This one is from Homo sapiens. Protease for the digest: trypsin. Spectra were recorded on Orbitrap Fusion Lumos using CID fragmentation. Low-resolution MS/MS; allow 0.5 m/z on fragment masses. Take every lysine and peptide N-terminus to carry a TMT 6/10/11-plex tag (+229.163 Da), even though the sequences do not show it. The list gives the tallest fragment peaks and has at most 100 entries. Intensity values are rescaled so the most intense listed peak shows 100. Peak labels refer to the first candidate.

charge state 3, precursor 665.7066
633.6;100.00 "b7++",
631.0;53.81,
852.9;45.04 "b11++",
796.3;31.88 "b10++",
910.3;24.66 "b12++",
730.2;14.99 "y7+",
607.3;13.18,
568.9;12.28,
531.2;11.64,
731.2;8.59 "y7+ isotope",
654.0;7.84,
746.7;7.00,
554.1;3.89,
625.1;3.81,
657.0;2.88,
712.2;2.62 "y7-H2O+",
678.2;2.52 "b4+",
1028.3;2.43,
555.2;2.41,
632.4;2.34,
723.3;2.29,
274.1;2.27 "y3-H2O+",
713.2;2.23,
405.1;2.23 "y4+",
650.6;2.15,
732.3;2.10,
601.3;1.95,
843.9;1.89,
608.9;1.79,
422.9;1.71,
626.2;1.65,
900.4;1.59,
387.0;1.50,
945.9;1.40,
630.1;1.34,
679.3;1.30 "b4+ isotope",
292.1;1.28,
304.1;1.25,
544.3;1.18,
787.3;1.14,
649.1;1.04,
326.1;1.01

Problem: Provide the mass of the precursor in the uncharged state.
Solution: 1994.098 Da [(m/z − 1.00728) × 3].

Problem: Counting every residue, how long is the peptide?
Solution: Its length is 14 residues.

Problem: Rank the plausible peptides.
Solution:
- TFTVTEKPEVIDAS, 99%

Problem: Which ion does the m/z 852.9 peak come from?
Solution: m/z: 852.9 | Ion: b11++ | Description: the first 11 residues (TFTVTEKPEVI), charge 2+

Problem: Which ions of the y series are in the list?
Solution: y4 and y7.

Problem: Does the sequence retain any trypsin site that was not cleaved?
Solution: None present.